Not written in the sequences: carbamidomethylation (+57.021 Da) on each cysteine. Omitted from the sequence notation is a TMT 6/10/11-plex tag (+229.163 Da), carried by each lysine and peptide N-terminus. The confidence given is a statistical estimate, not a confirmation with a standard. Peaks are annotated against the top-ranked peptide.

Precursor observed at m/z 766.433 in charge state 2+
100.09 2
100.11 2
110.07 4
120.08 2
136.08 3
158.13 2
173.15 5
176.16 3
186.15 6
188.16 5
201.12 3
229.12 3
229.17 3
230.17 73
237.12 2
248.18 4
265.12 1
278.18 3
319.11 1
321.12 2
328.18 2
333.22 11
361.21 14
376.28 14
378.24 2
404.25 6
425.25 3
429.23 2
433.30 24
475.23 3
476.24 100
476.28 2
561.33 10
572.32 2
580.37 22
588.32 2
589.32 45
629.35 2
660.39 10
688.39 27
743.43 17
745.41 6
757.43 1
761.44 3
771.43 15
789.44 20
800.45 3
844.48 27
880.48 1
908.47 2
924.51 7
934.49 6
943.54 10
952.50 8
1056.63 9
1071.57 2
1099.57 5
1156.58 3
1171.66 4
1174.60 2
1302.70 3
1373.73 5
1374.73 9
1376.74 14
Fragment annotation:
* 376.28 = y1
* 433.30 = y2
* 580.37 = y3
* 743.43 = y4
* 844.48 = y5
* 943.54 = y6
* 1056.63 = y7
* 1171.66 = y8
* 361.21 = b1
* 476.24 = b2
* 589.32 = b3
* 688.39 = b4
* 789.44 = b5
* 952.50 = b6
* 1099.57 = b7
* 1156.58 = b8
* 771.43 = b5-18
* 934.49 = b6-18
* 333.22 = a1
* 561.33 = a3
* 660.39 = a4
* 761.44 = a5
* 924.51 = a6
* 1071.57 = a7
* 757.43 = p-18^2
* 201.12 = VT internal
* 229.12 = DL internal
* 237.12 = TY-28 internal
* 265.12 = TY internal
* 328.18 = DLV internal
* 429.23 = DLVT internal
* 120.08 = Imm-F
* 136.08 = Imm-Y
* 230.17 = cleaved tag
Leading candidate: MDLVTYFGK - confident
Modifications: only the fixed ones
Molecular formula: C66[13C]8H116N12[15N]2O18S
Share of listed intensity explained: 82%
Bonds covered: 8 of 8
From protein: 2',3'-cyclic-nucleotide 3'-phosphodiesterase (CNP, P09543)
Species: Homo sapiens
Observed mass: 1530.851 Da
Stretches of unproven order: none

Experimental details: The origin of the sample is Homo sapiens. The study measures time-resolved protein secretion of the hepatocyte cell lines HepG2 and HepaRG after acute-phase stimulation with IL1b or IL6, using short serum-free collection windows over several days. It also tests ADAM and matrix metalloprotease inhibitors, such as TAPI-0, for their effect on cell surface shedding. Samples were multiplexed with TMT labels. Sample conditions: material: secretome (cell culture supernatant). Digestion was done with trypsin. Instrument | Q Exactive.